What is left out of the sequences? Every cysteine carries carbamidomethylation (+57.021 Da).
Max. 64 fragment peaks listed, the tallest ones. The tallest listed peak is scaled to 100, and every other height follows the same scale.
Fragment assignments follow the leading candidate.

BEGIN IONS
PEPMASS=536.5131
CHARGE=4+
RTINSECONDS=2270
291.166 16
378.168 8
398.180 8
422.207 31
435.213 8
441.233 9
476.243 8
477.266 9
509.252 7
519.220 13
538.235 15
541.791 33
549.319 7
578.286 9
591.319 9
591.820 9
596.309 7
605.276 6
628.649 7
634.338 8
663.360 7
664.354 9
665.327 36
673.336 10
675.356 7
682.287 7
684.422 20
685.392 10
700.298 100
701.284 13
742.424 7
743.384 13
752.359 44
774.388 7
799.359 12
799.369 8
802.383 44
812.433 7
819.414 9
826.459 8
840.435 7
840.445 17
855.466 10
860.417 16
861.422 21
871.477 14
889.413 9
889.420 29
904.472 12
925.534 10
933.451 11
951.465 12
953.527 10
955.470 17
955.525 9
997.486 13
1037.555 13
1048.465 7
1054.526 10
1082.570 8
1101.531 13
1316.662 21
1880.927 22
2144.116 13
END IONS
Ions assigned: y6 700.298, y4 422.207, y16 1880.927, b14 2+ 861.422, y3 291.166, y5-H2O 519.220, int(VYD) 378.168, y7 799.369, y6-H2O 682.287, y11-H2O 2+ 605.276
Shortlist:
* FDPNWKKADIEVYDMSGK (strong)
Modified residues: none
Molecular formula: C97H143N23O30S
Monoisotopic mass: 2142.0092 Da
Matched intensity: 25%
Backbone bonds with an ion: 5 of 17
Measured neutral mass: 2142.023 Da
Residues the ladder does not order: F1-D2, P3-E11, Y13-D14, S16-K18

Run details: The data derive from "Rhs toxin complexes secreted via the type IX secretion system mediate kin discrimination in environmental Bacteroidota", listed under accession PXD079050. The analysed material came from Chryseobacterium nematophagum. Experimental condition: material: culture supernatant (secreted proteins); genotype: wild type; time: overnight culture; extract: TCA precipitation. Proteins were proteolysed with trypsin. Instrument | timsTOF HT.